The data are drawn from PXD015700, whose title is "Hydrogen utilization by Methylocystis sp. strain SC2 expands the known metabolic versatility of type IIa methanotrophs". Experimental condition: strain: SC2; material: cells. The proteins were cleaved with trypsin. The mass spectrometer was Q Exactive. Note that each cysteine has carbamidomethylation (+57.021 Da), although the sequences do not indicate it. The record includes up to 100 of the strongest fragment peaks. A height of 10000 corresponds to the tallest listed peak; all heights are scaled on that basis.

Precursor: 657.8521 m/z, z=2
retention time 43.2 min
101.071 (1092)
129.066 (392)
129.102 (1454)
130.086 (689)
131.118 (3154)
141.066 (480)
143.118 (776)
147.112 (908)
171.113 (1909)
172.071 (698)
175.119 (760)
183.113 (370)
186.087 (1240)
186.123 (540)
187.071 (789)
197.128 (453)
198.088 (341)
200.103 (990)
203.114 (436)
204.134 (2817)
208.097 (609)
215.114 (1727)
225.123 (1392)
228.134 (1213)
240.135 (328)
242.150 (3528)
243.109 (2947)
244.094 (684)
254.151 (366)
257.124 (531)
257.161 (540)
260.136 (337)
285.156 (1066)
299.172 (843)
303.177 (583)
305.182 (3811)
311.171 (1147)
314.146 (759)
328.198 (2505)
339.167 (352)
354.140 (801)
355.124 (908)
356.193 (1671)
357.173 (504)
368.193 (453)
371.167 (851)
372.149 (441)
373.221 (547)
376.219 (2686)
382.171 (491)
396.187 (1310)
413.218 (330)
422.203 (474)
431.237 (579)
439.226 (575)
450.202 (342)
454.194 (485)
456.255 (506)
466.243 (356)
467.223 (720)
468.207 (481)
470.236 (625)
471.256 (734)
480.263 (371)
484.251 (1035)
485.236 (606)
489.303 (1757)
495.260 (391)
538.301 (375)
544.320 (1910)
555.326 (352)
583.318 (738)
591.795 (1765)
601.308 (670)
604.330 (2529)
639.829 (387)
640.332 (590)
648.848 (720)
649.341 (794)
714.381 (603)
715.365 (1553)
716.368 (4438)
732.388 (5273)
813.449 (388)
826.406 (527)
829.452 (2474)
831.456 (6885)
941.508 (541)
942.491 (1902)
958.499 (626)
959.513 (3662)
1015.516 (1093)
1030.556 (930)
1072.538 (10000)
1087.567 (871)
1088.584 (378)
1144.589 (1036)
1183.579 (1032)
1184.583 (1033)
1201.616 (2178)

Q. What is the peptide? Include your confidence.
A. {"LGGGAQVQDLATGK": "near certain, 99%"}

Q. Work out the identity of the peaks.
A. [(831.456, "y(8)"), (732.388, "y(7)"), (305.182, "y(3)"), (959.513, "y(9)"), (243.109, "int GGGA"), (204.134, "y(2)"), (376.219, "y(4)"), (604.330, "y(6)"), (328.198, "a(5)"), (1201.616, "y(13)"), (171.113, "b(2)"), (942.491, "y(9)-NH3"), (489.303, "y(5)"), (356.193, "b(5)"), (715.365, "y(7)-NH3"), (129.102, "y(1)-H2O"), (186.087, "int GGA"), (228.134, "b(3)"), (101.071, "Imm-Q"), (285.156, "b(4)"), (1144.589, "y(12)"), (484.251, "b(6)"), (1184.583, "y(13)-NH3"), (200.103, "int AQ"), (1030.556, "y(10)"), (147.112, "y(1)"), (1087.567, "y(11)"), (299.172, "int AQV"), (649.341, "precursor-NH3++"), (143.118, "a(2)"), (314.146, "int GGAQ"), (583.318, "b(7)"), (471.256, "y(9)-H2O++"), (467.223, "b(6)-NH3"), (648.848, "precursor-H2O++"), (172.071, "int GGG"), (130.086, "y(1)-NH3"), (244.094, "int QD"), (601.308, "y(13)++"), (714.381, "y(7)-H2O"), (941.508, "y(9)-H2O"), (186.123, "y(2)-H2O"), (257.161, "a(4)"), (257.124, "int GAQ"), (826.406, "b(9)"), (456.255, "a(6)"), (129.066, "int GA"), (813.449, "y(8)-H2O"), (480.263, "y(9)++"), (466.243, "b(6)-H2O"), (555.326, "a(7)")]